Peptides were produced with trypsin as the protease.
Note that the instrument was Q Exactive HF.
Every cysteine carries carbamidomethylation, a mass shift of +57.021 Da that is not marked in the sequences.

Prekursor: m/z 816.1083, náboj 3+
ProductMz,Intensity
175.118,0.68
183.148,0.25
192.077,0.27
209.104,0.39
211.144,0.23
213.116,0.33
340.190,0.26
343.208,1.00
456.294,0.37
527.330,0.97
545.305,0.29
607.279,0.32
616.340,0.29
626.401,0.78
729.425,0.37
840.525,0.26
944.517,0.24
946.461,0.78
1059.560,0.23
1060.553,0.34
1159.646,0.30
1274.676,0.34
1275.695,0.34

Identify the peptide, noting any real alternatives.
AHPSDVPLELIDGFDTLVALPAR [0.99]

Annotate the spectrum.
175.118 y1
343.208 y3
456.294 y4
527.330 y5
626.401 y6
840.525 y8
1159.646 y11
1274.676 y12
209.104 b2
607.279 b6
946.461 b9
1059.560 b10
183.148 internal PL-CO
211.144 internal PL

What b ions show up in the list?
b2, b6, b9 and b10.

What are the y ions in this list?
y1, y3, y4, y5, y6, y8, y11 and y12.